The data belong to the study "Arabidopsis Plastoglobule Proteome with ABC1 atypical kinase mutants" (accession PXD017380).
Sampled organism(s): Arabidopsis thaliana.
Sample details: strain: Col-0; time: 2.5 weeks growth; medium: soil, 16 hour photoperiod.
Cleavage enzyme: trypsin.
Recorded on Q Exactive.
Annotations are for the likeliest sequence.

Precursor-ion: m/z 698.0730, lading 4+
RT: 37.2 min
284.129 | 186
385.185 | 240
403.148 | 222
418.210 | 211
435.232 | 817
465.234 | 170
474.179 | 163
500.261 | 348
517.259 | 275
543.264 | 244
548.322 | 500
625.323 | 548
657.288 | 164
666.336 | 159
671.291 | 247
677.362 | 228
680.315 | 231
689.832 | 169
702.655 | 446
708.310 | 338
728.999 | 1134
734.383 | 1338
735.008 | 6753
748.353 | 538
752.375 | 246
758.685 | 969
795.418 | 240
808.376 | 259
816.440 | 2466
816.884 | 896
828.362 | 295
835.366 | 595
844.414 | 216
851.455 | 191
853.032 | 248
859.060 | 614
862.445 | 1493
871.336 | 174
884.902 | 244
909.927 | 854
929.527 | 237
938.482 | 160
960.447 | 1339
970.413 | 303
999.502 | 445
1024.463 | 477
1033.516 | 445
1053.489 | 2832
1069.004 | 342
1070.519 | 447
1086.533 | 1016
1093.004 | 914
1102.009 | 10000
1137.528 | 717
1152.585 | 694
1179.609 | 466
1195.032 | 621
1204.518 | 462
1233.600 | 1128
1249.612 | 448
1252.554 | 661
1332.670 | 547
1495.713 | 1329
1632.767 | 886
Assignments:
435.232 → y3+
548.322 → y4+
677.362 → y5+
734.383 → y6+
862.445 → y7+
999.502 → y8+
500.261 → y8++
1086.533 → y9+
1233.600 → y10+
1332.670 → y11+
1495.713 → y12+
748.353 → y12++
1632.767 → y13+
816.884 → y13++
909.927 → y14++
960.447 → y15++
1053.489 → y17++
702.655 → y17+++
1102.009 → y18++
735.008 → y18+++
1137.528 → y19++
758.685 → y19+++
1195.032 → y20++
1252.554 → y21++
835.366 → y21+++
859.060 → y22+++
418.210 → y3-NH3+
808.376 → y13-NH3++
1093.004 → y18-H2O++
403.148 → internal TADD
708.310 → internal PGETWH
Match: ITADDAPGETWHM[+31.9898]VFSHQGEIPYR [fairly confident, 90%]
Modified residues: dioxidation on M13 | Molecular formula: C123H177N33O40S | Calculated monoisotopic mass: 2788.2551 Da | Matched intensity: 76% | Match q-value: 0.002